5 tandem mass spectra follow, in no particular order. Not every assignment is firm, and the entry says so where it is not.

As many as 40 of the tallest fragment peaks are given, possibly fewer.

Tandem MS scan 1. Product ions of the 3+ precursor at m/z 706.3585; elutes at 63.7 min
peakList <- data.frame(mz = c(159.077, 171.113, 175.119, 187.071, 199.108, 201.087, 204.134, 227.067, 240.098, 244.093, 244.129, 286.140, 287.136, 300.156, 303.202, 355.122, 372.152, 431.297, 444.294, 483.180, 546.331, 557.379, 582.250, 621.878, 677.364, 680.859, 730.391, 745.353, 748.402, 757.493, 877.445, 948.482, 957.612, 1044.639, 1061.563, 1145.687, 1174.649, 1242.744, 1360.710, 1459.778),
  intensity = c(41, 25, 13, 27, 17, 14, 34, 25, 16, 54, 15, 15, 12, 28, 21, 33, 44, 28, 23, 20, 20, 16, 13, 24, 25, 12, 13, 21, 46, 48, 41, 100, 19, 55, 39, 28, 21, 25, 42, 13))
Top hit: SAQDQQVGELIAEAMDKVGK [99%]
Fragment assignments:
- y9, 948.482
- QD internal, 244.093
- y7, 748.402
- QDQ internal, 372.152
- y13, 1360.710
- b2, 159.077
- y8, 877.445
- y10, 1061.563
- y2, 204.134
- GEL internal, 300.156
- y4, 431.297
- GE internal, 187.071
- y6, 677.364
- y3, 303.202
- y11, 1174.649
- DK internal, 244.129
- VGE internal, 286.140
- AE internal, 201.087
- y14, 1459.778
- y14(2+), 730.391
- y13(2+), 680.859
- b3, 287.136

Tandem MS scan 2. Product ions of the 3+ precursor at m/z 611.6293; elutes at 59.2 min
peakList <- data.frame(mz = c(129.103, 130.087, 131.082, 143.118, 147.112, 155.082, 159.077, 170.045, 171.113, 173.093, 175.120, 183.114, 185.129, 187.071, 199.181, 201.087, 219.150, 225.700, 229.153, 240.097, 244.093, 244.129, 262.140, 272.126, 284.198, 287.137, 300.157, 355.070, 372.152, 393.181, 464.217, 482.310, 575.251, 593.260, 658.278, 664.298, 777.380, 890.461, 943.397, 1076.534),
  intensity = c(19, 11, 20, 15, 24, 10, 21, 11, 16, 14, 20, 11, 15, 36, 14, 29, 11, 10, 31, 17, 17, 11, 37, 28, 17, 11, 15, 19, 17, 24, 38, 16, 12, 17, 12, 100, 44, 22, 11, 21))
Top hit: SAQDQQVGELIAEAMDK [99%]
Fragment assignments:
- y6, 664.298
- y7, 777.380
- y4, 464.217
- y2, 262.140
- GE internal, 187.071
- AE internal, 201.087
- AEA internal, 272.126
- y1, 147.112
- y3, 393.181
- y8, 890.461
- y10, 1076.534
- b2, 159.077
- a2, 131.082
- y1-H2O, 129.103
- y5, 593.260
- QD internal, 244.093
- QDQ internal, 372.152
- GEL internal, 300.157
- IA internal, 185.129
- AE-CO internal, 173.093
- b6, 658.278
- y5-H2O, 575.251
- y1-NH3, 130.087
- y2-H2O, 244.129
- b3, 287.137

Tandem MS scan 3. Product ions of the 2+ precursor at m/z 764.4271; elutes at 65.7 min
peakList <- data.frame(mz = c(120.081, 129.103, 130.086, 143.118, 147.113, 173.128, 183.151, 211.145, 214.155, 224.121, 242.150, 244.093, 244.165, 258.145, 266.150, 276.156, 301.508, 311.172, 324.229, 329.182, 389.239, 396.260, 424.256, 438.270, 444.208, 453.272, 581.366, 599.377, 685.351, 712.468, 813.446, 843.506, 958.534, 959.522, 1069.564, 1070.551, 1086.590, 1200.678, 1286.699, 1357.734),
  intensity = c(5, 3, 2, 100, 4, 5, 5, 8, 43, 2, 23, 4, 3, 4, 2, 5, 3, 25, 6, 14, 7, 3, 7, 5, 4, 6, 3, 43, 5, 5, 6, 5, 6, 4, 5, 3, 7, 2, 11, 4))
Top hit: (+57.02)-IASIQDMLPLLEK [90%]
Fragment assignments:
- a1, 143.118
- y5, 599.377
- a2, 214.155
- b3-H2O, 311.172
- b2, 242.150
- b3, 329.182
- y11, 1286.699
- LP internal, 211.145
- y3, 389.239
- b4-H2O, 424.256
- y9, 1086.590
- PLLE internal, 453.272
- y8, 958.534
- LPL internal, 324.229
- y6, 712.468
- b6, 685.351
- y2, 276.156
- LP-CO internal, 183.151
- y9-NH3, 1069.564
- y7, 843.506
- y2-H2O, 258.145
- y12, 1357.734
- SIQD internal, 444.208
- QD internal, 244.093
- y1, 147.113
- y1-H2O, 129.103
- y5-H2O, 581.366
- y1-NH3, 130.086

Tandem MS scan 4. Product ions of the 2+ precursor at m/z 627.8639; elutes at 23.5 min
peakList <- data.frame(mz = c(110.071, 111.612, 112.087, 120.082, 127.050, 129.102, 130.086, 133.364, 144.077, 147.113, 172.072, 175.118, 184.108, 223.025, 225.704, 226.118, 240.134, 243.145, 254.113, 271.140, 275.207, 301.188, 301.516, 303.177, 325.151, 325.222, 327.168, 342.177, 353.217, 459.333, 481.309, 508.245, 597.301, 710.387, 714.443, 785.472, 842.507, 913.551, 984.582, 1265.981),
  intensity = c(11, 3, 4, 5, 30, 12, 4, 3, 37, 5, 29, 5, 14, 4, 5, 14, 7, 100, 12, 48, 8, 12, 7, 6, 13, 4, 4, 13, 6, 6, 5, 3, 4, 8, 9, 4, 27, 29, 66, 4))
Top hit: (+57.02)-NVAAGASPAALKK [65%]
Fragment assignments:
- a2, 243.145
- y11, 984.582
- b2, 271.140
- a1, 144.077
- y10, 913.551
- b1, 172.072
- y9, 842.507
- b3, 342.177
- b3-NH3, 325.151
- b2-NH3, 254.113
- y1-H2O, 129.102
- y7, 714.443
- y2, 275.207
- PAA internal, 240.134
- PAAL internal, 353.217
- y4, 459.333
- PAALK internal, 481.309
- y1, 147.113
- y8, 785.472
- y1-NH3, 130.086
- ASPA internal, 327.168

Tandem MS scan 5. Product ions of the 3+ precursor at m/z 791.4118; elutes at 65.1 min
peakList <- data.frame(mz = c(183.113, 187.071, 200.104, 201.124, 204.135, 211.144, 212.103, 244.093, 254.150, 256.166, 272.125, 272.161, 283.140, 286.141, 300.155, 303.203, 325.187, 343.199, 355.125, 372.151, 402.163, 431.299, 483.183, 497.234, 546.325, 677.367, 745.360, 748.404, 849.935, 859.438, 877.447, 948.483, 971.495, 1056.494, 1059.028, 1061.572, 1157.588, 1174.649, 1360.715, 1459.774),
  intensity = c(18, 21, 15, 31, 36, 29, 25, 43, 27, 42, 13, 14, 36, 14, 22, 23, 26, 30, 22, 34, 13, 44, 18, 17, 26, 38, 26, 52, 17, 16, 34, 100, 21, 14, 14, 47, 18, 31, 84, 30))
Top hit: AALSAQDQQVGELIAEAMDKVGK [99%]
Fragment assignments:
- y9, 948.483
- y13, 1360.715
- y7, 748.404
- y10, 1061.572
- y4, 431.299
- QD internal, 244.093
- b3, 256.166
- y6, 677.367
- y2, 204.135
- y8, 877.447
- QDQ internal, 372.151
- y11, 1174.649
- LS internal, 201.124
- y14, 1459.774
- b4, 343.199
- ALS-H2O internal, 254.150
- b4-H2O, 325.187
- y5, 546.325
- y3, 303.203
- GEL internal, 300.155
- GE internal, 187.071
- LS-H2O internal, 183.113
- y16-NH3(2+), 849.935
- y8-H2O, 859.438
- AQ internal, 200.104
- VGE internal, 286.141
- ALS internal, 272.161
- y20(2+), 1059.028
- AEA internal, 272.125
- SAQD internal, 402.163

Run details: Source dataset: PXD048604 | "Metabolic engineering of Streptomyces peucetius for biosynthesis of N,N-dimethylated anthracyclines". Taxon: Streptomyces peucetius subsp. caesius. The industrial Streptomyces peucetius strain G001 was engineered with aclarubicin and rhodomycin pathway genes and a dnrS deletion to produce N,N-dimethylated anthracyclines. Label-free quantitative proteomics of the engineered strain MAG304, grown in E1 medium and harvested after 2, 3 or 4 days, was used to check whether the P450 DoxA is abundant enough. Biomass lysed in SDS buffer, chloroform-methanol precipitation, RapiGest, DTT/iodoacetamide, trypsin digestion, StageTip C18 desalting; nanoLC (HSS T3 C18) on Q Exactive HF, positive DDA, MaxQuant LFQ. Proteins were subjected to digestion with trypsin. The measurements used Q Exactive HF as the mass spectrometer and HCD for fragmentation.